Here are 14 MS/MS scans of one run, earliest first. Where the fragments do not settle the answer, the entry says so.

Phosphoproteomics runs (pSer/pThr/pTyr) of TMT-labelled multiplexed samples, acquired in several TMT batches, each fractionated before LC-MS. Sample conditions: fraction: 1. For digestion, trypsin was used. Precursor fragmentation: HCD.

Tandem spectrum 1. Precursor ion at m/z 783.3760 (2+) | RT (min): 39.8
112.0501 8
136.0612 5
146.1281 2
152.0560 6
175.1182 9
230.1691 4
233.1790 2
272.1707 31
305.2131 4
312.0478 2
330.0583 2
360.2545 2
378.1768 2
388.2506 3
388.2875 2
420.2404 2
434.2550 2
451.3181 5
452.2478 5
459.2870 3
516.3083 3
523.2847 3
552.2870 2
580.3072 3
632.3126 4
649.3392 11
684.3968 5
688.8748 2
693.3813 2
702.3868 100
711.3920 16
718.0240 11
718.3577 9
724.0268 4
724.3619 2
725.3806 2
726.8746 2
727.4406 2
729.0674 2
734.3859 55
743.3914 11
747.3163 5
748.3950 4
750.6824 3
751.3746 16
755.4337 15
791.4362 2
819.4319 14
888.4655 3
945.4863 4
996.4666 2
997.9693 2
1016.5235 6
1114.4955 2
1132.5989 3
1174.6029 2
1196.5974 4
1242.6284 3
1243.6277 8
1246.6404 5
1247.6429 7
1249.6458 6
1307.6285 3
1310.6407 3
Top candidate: (tmtpro)-M(ox)AGPAAPPGGS(ph)PR, probability 95%
Share of listed intensity explained: 44%; Stretches of unproven order: P4-A5, P7-S11
Labelled peaks:
- 175.1182: y(1)
- 272.1707: y(2)
- 305.2131: whole tag
- 452.2478: b(1)
- 459.2870: b(2)-CH4SO
- 516.3083: b(3)-CH4SO
- 523.2847: b(2)
- 552.2870: y(6)-H3PO4
- 580.3072: b(3)
- 649.3392: y(7)-H3PO4
- 684.3968: b(5)-CH4SO
- 734.3859: precursor-H3PO4^2
- 747.3163: y(7)
- 748.3950: b(5)
- 751.3746: precursor-CH4SO^2
- 755.4337: b(6)-CH4SO
- 791.4362: a(6)
- 819.4319: b(6)
- 888.4655: y(10)-H3PO4
- 945.4863: y(11)-H3PO4
- 1016.5235: y(12)-H3PO4
- 1114.4955: y(12)
- 1196.5974: b(11)-H3PO4

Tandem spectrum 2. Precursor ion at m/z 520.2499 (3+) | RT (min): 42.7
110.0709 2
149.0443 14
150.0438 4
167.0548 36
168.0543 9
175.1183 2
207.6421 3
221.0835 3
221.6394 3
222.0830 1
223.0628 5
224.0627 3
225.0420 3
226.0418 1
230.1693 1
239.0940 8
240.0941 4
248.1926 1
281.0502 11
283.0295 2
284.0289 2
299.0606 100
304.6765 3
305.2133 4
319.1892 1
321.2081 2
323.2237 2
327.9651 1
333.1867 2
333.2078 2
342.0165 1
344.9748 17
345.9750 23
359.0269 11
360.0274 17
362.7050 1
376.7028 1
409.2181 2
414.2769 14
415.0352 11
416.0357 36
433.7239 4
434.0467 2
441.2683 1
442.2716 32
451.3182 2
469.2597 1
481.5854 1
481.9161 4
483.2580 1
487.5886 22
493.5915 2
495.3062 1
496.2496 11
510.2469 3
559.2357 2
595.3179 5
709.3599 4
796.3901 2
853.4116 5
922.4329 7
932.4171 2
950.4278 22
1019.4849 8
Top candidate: (tmtpro)-HPS(ph)GSNVSFSR, probability 99%
Share of listed intensity explained: 27%; Stretches of unproven order: P2-S3, F9-S10
Labelled peaks:
- 110.0709: Imm-H
- 175.1183: y(1)
- 221.6394: b(1)^2
- 304.6765: b(3)-H3PO4^2
- 305.2133: whole tag
- 333.1867: b(4)-H3PO4^2
- 376.7028: b(5)-H3PO4^2
- 409.2181: y(3)
- 414.2769: a(1)
- 433.7239: b(6)-H3PO4^2
- 442.2716: b(1)
- 483.2580: b(7)-H3PO4^2
- 487.5886: precursor-H3PO4^3
- 496.2496: y(4)
- 510.2469: y(10)-H3PO4^2
- 559.2357: y(10)^2
- 595.3179: y(5)
- 709.3599: y(6)
- 796.3901: y(7)
- 853.4116: y(8)
- 922.4329: y(9)-H3PO4
- 1019.4849: y(10)-H3PO4

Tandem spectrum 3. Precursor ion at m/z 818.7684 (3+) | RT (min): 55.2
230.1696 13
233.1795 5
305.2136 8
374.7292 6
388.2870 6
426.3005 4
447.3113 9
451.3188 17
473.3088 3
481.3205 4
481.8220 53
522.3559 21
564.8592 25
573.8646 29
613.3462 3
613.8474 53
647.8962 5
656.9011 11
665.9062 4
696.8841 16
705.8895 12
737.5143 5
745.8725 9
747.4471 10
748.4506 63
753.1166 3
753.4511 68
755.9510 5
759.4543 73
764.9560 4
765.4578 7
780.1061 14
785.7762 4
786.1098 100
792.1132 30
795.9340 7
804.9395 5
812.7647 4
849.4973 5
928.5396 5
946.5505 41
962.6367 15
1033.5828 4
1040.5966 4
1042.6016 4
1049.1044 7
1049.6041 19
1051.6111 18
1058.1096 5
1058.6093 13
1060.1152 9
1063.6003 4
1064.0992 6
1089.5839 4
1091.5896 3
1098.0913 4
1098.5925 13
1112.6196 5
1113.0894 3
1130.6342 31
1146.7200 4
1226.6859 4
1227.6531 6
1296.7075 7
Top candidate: not identified

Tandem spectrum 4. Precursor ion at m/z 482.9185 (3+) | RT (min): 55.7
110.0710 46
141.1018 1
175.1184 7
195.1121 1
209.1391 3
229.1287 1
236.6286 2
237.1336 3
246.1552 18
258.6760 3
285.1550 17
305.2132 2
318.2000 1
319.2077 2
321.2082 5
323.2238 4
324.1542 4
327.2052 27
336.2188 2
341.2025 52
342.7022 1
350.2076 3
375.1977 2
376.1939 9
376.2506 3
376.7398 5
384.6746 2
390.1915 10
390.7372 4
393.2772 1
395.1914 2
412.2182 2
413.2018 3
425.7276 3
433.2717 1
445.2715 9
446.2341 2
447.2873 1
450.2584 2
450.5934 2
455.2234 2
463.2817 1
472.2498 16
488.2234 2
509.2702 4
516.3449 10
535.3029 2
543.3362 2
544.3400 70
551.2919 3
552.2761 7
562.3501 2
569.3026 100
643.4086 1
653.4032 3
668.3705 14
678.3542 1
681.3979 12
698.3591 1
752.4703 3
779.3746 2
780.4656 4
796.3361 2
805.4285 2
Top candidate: (tmtpro)-AS(ph)VHVPPEAR, probability 90%
Share of listed intensity explained: 78%; Stretches of unproven order: S2-V3
Labelled peaks:
- 110.0710: Imm-H
- 175.1184: y(1)
- 195.1121: int PP
- 209.1391: int VH-CO
- 229.1287: y(2)-NH3
- 236.6286: y(4)^2
- 237.1336: int VH
- 246.1552: y(2)
- 285.1550: y(5)^2
- 305.2132: whole tag
- 324.1542: int PPE
- 341.2025: b(4)-H3PO4^2
- 375.1977: y(3)
- 376.2506: b(1)
- 390.1915: b(4)^2
- 390.7372: b(5)-H3PO4^2
- 395.1914: int PPEA
- 445.2715: b(2)-H3PO4
- 450.2584: precursor-H3PO4^3
- 450.5934: precursor-H3PO4^3 isotope
- 455.2234: y(4)-NH3
- 472.2498: y(4)
- 544.3400: b(3)-H3PO4
- 551.2919: y(5)-H2O
- 552.2761: y(5)-NH3
- 569.3026: y(5)
- 668.3705: y(6)
- 681.3979: b(4)-H3PO4
- 779.3746: b(4)
- 780.4656: b(5)-H3PO4
- 805.4285: y(7)

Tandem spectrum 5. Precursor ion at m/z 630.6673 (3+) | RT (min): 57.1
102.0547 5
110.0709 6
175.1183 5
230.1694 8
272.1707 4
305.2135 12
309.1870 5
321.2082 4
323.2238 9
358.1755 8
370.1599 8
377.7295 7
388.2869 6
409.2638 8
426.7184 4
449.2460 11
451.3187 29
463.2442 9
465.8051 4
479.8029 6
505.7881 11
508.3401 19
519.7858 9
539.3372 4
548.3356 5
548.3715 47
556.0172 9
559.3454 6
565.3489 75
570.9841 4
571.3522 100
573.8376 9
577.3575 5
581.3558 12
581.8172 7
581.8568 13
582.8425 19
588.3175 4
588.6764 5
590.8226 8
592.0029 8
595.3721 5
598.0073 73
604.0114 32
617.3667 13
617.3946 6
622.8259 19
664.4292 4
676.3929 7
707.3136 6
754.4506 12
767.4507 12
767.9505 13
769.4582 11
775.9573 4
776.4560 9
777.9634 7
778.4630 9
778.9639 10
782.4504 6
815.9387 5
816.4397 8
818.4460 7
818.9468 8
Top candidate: (tmtpro)-SRS(ph)PIIHS(ph)PK(tmtpro), probability 75%; (tmtpro)-S(ph)RSPIIHS(ph)PK(tmtpro), probability 25%
Labelled peaks (best match):
- 110.0709: Imm-H
- 305.2135: whole tag
- 309.1870: b(3)-H3PO4^2
- 358.1755: b(3)^2
- 377.7295: y(4)-H3PO4^2
- 426.7184: y(4)^2
- 451.3187: y(1)
- 463.2442: b(5)^2
- 519.7858: b(6)^2
- 548.3715: y(2)
- 588.3175: b(7)^2
- 598.0073: precursor-H3PO4^3
- 617.3667: b(3)-H3PO4
- 617.3946: y(3)-H3PO4
- 622.8259: b(8)-H3PO4^2
- 754.4506: y(4)-H3PO4

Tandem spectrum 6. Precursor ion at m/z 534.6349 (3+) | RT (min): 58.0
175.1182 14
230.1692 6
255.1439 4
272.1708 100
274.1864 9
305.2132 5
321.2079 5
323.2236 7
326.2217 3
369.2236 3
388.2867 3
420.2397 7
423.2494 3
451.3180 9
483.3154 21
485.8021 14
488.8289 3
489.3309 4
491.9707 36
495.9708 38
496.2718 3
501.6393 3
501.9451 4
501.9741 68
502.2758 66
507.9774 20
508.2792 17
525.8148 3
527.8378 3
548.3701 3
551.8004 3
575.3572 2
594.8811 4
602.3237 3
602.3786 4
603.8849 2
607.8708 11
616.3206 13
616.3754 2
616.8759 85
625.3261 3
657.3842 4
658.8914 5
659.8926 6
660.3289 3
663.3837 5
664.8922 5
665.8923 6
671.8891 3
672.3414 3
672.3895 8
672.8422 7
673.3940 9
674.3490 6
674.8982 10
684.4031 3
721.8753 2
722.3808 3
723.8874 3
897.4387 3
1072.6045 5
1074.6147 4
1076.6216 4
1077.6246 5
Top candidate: (tmtpro)-DLK(tmtpro)PST(ph)PR, probability 95%
Share of listed intensity explained: 42%; Stretches of unproven order: L2-K3, P4-S5
Labelled peaks:
- 175.1182: y(1)
- 255.1439: y(2)-NH3
- 272.1708: y(2)
- 305.2132: whole tag
- 420.2397: b(1)
- 483.3154: b(3)^2
- 501.9741: precursor-H3PO4^3
- 575.3572: b(5)^2
- 616.8759: b(6)-H3PO4^2

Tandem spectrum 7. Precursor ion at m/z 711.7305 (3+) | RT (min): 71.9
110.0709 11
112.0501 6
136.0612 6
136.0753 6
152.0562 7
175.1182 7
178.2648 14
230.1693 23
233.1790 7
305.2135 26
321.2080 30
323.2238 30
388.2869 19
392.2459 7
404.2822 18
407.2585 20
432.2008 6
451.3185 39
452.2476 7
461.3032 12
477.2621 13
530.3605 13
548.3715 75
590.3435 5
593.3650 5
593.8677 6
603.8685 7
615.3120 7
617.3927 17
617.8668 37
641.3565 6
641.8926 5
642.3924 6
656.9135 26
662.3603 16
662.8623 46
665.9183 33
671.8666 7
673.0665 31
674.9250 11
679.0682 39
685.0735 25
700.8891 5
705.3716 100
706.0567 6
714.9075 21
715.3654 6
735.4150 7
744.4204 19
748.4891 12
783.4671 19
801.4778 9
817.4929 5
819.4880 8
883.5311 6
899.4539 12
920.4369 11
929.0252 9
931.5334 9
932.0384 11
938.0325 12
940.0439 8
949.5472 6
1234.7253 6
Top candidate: (tmtpro)-GDIDPK(tmtpro)PSS(ph)PK(tmtpro), probability 98%
Share of listed intensity explained: 46%; Stretches of unproven order: G1-D2, P5-K6, P7-S8
Labelled peaks:
- 305.2135: whole tag
- 451.3185: y(1)
- 477.2621: b(2)
- 530.3605: y(2)-H2O
- 548.3715: y(2)
- 590.3435: b(3)
- 617.3927: y(3)-H3PO4
- 617.8668: b(6)^2
- 665.9183: y(7)-H3PO4^2
- 679.0682: precursor-H3PO4^3
- 705.3716: b(4)
- 706.0567: precursor-NH3^3
- 714.9075: y(7)^2
- 715.3654: y(3)
- 744.4204: b(9)-H3PO4^2
- 801.4778: y(5)-H3PO4
- 899.4539: y(5)
- 1234.7253: b(6)

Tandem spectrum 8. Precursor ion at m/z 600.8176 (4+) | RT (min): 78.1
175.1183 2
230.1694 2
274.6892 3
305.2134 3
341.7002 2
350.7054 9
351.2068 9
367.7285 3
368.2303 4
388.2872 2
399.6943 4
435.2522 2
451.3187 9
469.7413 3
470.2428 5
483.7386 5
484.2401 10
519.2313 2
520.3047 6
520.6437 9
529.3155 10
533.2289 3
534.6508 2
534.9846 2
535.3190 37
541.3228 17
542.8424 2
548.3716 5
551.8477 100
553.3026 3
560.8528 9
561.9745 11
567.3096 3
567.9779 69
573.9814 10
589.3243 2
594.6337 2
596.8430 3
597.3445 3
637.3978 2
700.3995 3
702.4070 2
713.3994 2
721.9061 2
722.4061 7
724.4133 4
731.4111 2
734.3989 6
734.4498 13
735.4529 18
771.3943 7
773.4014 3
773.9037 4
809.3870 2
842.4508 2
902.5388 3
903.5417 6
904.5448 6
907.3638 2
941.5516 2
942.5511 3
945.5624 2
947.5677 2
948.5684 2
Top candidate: none found

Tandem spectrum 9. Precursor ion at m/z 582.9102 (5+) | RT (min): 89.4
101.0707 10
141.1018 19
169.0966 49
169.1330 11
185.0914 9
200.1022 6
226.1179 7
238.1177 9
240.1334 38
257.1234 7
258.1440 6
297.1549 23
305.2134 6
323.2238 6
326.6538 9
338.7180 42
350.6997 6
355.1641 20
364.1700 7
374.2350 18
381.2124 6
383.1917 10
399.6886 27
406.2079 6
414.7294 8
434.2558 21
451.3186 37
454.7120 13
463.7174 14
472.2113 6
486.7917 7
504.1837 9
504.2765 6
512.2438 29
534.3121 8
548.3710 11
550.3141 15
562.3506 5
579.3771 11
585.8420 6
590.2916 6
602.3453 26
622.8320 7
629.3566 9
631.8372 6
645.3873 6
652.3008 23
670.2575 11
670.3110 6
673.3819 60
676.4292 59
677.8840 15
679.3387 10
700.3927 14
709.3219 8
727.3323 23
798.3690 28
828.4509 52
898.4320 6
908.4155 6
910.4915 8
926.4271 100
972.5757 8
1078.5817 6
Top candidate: (tmtpro)-EPAAPAS(ph)PAPSPVPSPTPAQPQK(tmtpro), probability 95%
Share of listed intensity explained: 40%; Stretches of unproven order: P2-A3, P5-V13, P16-T17, P18-Q20
Labelled peaks:
- 101.0707: Imm-Q
- 240.1334: int PAA
- 297.1549: int PAQ
- 305.2134: whole tag
- 338.7180: y(3)^2
- 381.2124: int PSPV
- 383.1917: int PSPT
- 434.2558: b(1)
- 451.3186: y(1)
- 486.7917: y(6)^2
- 504.1837: int PAS(ph)PA
- 562.3506: y(2)-NH3
- 579.3771: y(2)
- 585.8420: y(8)^2
- 602.3453: b(3)
- 629.3566: y(9)^2
- 645.3873: a(4)
- 673.3819: b(4)
- 676.4292: y(3)
- 677.8840: y(10)^2
- 910.4915: b(7)-H3PO4
- 972.5757: y(6)
- 1078.5817: b(9)-H3PO4

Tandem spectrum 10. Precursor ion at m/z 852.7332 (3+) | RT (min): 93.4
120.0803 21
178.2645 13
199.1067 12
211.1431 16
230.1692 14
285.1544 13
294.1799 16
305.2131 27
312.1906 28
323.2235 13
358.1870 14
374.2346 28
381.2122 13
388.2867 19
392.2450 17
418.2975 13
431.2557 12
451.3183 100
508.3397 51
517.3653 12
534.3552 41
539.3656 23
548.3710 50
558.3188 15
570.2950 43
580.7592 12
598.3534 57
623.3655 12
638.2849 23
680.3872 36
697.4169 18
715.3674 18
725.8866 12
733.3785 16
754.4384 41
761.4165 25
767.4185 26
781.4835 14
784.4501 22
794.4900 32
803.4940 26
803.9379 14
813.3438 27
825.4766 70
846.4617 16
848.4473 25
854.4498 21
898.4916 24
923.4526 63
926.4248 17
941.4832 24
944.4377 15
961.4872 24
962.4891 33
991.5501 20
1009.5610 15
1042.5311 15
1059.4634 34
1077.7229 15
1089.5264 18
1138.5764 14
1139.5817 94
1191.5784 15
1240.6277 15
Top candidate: (tmtpro)-GS(ph)NSTLDTEGTFNSYM(ox)K(tmtpro), probability 65%; (tmtpro)-GSNS(ph)TLDTEGTFNSYM(ox)K(tmtpro), probability 35%
Labelled peaks (best match):
- 120.0803: Imm-F
- 305.2131: whole tag
- 381.2122: y(3)^2
- 431.2557: b(2)-H3PO4
- 451.3183: y(1)
- 534.3552: y(2)-CH4SO
- 598.3534: y(2)
- 697.4169: y(3)-CH4SO
- 733.3785: b(5)-H3PO4
- 761.4165: y(3)
- 784.4501: y(4)-CH4SO
- 813.3438: b(5)-H2O
- 846.4617: b(6)-H3PO4
- 848.4473: y(4)
- 898.4916: y(5)-CH4SO
- 926.4248: b(6)-H2O
- 944.4377: b(6)
- 961.4872: b(7)-H3PO4
- 962.4891: y(5)
- 1059.4634: b(7)
- 1191.5784: b(9)-H3PO4

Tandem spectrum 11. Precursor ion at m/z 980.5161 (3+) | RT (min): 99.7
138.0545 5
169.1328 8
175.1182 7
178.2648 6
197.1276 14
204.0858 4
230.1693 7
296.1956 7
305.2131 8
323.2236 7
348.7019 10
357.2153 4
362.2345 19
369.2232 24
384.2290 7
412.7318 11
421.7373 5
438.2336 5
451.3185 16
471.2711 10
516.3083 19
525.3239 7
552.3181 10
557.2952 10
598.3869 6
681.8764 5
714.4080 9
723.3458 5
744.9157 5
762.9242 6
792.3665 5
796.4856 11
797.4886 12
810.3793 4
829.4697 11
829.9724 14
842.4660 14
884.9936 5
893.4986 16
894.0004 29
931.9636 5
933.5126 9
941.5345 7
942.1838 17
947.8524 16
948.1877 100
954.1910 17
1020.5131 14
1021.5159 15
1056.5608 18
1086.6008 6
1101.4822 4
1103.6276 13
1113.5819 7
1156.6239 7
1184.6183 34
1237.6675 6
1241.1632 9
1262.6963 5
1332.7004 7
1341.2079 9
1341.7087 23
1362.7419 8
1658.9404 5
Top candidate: (tmtpro)-GPGPTQVDGAPVVTGTPVGT(ph)LERPPR, probability 85%; (tmtpro)-GPGPTQVDGAPVVTGT(ph)PVGTLERPPR, probability 5%
Share of listed intensity explained: 41%; Stretches of unproven order: P2-G3, P4-T5, P11-T20, L21-E22
Labelled peaks (best match):
- 175.1182: y(1)
- 296.1956: int PVV
- 305.2131: whole tag
- 362.2345: b(1)
- 369.2232: y(3)
- 384.2290: y(6)^2
- 516.3083: b(3)
- 525.3239: y(4)
- 552.3181: y(10)-H3PO4^2
- 681.8764: y(13)-H3PO4^2
- 714.4080: b(5)
- 829.4697: y(16)-H3PO4^2
- 829.9724: y(16)-H3PO4^2 isotope
- 842.4660: b(6)
- 893.4986: y(18)-H3PO4^2
- 894.0004: y(18)-H3PO4^2 isotope
- 941.5345: b(7)
- 947.8524: precursor-H3PO4^3
- 1056.5608: b(8)
- 1103.6276: y(10)-H3PO4
- 1113.5819: b(9)
- 1156.6239: a(10)
- 1184.6183: b(10)

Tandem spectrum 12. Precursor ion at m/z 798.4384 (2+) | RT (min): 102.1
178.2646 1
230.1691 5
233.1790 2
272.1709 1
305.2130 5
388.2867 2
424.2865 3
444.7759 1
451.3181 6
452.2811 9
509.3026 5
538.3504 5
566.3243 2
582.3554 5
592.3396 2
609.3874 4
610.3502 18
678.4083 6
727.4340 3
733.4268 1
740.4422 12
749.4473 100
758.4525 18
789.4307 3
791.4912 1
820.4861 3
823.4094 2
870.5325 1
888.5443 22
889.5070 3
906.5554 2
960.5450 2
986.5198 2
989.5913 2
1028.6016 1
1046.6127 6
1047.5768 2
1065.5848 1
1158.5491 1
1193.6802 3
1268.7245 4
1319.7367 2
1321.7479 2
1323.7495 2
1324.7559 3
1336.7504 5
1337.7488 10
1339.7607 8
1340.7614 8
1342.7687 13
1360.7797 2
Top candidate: (tmtpro)-FGTPLS(ph)ASK(tmtpro), probability 99%
Share of listed intensity explained: 65%; Stretches of unproven order: P4-L5
Labelled peaks:
- 305.2130: whole tag
- 424.2865: a(1)
- 444.7759: y(6)-H3PO4^2
- 451.3181: y(1)
- 452.2811: b(1)
- 509.3026: b(2)
- 538.3504: y(2)
- 582.3554: a(3)
- 592.3396: b(3)-H2O
- 609.3874: y(3)
- 610.3502: b(3)
- 678.4083: y(4)-H3PO4
- 749.4473: precursor-H3PO4^2
- 789.4307: precursor-H2O^2
- 791.4912: y(5)-H3PO4
- 820.4861: b(5)
- 888.5443: y(6)-H3PO4
- 889.5070: b(6)-H3PO4
- 960.5450: b(7)-H3PO4
- 986.5198: y(6)
- 989.5913: y(7)-H3PO4
- 1046.6127: y(8)-H3PO4
- 1047.5768: b(8)-H3PO4

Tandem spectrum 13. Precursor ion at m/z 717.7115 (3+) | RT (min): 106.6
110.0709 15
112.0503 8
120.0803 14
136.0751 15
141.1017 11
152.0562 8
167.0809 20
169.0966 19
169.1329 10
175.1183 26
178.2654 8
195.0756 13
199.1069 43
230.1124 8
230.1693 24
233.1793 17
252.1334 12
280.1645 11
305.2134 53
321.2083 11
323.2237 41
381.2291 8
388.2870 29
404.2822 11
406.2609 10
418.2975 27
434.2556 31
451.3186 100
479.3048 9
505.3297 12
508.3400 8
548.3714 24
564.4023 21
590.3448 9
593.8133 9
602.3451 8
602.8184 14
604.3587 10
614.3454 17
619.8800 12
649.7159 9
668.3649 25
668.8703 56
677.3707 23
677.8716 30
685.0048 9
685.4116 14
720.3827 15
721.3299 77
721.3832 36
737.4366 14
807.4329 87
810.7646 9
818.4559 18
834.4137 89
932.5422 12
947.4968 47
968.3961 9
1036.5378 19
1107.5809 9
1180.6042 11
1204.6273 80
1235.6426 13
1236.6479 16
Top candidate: (tmtpro)-GDEDLIPATQPSTYALR, probability 90%
Share of listed intensity explained: 35%; Stretches of unproven order: G1-D4, T9-Q10, P11-L16
Labelled peaks:
- 136.0751: Imm-Y
- 175.1183: y(1)
- 305.2134: whole tag
- 593.8133: y(11)-H2O^2
- 602.8184: y(11)^2
- 721.3299: b(4)
- 807.4329: y(7)
- 834.4137: b(5)
- 947.4968: b(6)
- 1036.5378: y(9)
- 1107.5809: y(10)
- 1204.6273: y(11)

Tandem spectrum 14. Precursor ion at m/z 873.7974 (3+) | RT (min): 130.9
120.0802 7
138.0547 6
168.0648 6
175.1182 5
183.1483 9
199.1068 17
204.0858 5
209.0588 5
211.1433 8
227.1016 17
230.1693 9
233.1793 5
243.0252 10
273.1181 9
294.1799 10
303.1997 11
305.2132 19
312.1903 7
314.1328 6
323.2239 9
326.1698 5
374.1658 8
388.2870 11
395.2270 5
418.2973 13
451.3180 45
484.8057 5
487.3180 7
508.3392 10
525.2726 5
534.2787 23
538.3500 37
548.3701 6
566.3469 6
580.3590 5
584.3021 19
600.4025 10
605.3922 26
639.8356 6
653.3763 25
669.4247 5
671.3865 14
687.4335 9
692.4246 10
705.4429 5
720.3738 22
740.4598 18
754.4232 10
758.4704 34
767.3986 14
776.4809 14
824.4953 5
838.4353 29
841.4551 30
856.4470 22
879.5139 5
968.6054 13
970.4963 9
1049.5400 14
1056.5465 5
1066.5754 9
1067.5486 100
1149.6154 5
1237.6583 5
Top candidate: (tmtpro)-LS(ph)LSAPLTTNGLPESTDSK(tmtpro), probability 98%
Share of listed intensity explained: 69%; Stretches of unproven order: S2-A5, P6-L7, T8-N10, G11-L12
Labelled peaks:
- 183.1483: int PL-CO
- 199.1068: int PE-CO
- 211.1433: int PL
- 227.1016: int PE
- 273.1181: int TNG
- 294.1799: int PLT-H2O
- 305.2132: whole tag
- 312.1903: int PLT
- 314.1328: int PES
- 374.1658: int TTNG
- 418.2973: b(1)
- 451.3180: y(1)
- 487.3180: b(2)-H3PO4
- 525.2726: y(7)-H2O^2
- 534.2787: y(7)^2
- 538.3500: y(2)
- 584.3021: int PLTTNG
- 600.4025: b(3)-H3PO4
- 653.3763: y(3)
- 687.4335: b(4)-H3PO4
- 754.4232: y(4)
- 758.4704: b(5)-H3PO4
- 767.3986: b(4)-H2O
- 838.4353: b(5)-H2O
- 841.4551: y(5)
- 856.4470: b(5)
- 968.6054: b(7)-H3PO4
- 970.4963: y(6)
- 1049.5400: y(7)-H2O
- 1066.5754: b(7)
- 1067.5486: y(7)
- 1149.6154: b(8)-H2O
- 1237.6583: y(9)